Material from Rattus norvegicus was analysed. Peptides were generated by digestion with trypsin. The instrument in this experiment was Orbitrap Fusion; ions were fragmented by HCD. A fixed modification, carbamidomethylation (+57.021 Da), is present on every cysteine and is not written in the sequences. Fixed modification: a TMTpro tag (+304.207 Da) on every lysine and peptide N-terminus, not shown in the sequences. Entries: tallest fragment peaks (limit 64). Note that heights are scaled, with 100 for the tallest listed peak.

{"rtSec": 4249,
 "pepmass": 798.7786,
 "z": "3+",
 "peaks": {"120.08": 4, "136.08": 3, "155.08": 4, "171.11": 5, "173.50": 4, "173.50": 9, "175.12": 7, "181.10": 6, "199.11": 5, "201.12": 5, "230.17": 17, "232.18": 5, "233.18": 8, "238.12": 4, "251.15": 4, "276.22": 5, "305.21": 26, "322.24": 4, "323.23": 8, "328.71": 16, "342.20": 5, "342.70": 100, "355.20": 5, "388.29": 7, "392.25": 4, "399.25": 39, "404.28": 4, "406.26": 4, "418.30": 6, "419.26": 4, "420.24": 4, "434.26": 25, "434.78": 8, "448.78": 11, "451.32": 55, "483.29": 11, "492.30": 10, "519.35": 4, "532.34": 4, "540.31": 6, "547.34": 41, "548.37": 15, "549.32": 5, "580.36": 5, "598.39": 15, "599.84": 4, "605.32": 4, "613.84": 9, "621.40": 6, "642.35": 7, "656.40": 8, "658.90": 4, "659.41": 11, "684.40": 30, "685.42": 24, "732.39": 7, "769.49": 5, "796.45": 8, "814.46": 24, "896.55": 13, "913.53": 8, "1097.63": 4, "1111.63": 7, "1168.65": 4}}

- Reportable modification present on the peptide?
  No modification to report.

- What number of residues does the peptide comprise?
  Residue count: 16.

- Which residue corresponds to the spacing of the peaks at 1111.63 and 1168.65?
  The spacing comes out at 57.02. That corresponds to glycine (G), residue mass 57.02.

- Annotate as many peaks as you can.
  451.32 → y(1)
598.39 → y(2)
685.42 → y(3)
814.46 → y(4)
913.53 → y(5)
1111.63 → y(7)
1168.65 → y(8)
434.26 → b(1)
547.34 → b(2)
684.40 → b(3)
342.70 → b(3)^2+
399.25 → b(4)^2+
896.55 → b(5)
448.78 → b(5)^2+
492.30 → b(6)^2+
1097.63 → b(7)
549.32 → b(7)^2+
613.84 → b(8)^2+
642.35 → b(9)^2+
796.45 → y(4)-18
483.29 → b(6)-18^2+
540.31 → b(7)-18^2+
605.32 → b(8)-17^2+
732.39 → b(11)-18^2+
406.26 → a(1)
519.35 → a(2)
656.40 → a(3)
155.08 → int GP
171.11 → int PT-28
181.10 → int PT-18
199.11 → int PT
201.12 → int TV
251.15 → int IH
355.20 → int GPTV
120.08 → immonium F
305.21 → whole tag

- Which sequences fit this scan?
  EIHLVSNEGPTVESFK 99%

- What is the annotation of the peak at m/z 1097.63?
  m/z 1097.63 is b(7): the first 7 residues (EIHLVSN), charge 1+.